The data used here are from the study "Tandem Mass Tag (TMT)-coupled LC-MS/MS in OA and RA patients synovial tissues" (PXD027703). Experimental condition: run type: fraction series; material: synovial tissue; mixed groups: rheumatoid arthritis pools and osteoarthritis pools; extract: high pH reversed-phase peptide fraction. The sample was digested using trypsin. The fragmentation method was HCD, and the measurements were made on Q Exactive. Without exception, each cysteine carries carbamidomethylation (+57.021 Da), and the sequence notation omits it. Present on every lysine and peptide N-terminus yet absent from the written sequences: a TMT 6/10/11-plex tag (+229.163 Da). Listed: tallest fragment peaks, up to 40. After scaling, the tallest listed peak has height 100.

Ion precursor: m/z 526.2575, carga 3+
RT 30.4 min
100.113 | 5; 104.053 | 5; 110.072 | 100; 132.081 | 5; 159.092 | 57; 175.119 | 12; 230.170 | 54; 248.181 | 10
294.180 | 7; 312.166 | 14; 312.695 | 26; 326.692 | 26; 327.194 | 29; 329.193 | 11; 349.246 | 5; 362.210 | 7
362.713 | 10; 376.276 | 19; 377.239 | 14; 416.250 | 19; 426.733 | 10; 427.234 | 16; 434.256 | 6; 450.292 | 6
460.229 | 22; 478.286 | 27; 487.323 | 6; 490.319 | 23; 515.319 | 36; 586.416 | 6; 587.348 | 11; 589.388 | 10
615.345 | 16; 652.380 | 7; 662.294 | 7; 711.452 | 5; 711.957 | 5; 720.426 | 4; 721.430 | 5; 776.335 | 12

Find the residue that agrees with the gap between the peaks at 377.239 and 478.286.
Observed difference: 101.047. Matching residue: threonine (T). Residue mass: 101.048.

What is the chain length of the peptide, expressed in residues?
Peptide length = 11 residues.

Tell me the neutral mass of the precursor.
Neutral mass = 3 × (m/z − 1.00728) = 1575.751 Da.

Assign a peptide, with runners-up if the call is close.
  FTHWNSDMPGR (near certain)

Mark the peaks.
imm. M	104.053
imm. H	110.072
imm. W	159.092
y1	175.119
whole tag	230.170
y3-NH3	312.166
y3	329.193
a1	349.246
b1	377.239
a2	450.292
y4	460.229
b2	478.286
a3	587.348
b3	615.345
y6	662.294
y7	776.335

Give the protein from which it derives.
Macrophage mannose receptor 1 (MRC1, P22897), residues 586 to 596.

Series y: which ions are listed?
y1, y3, y4, y6 and y7.

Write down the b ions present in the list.
b1, b2 and b3.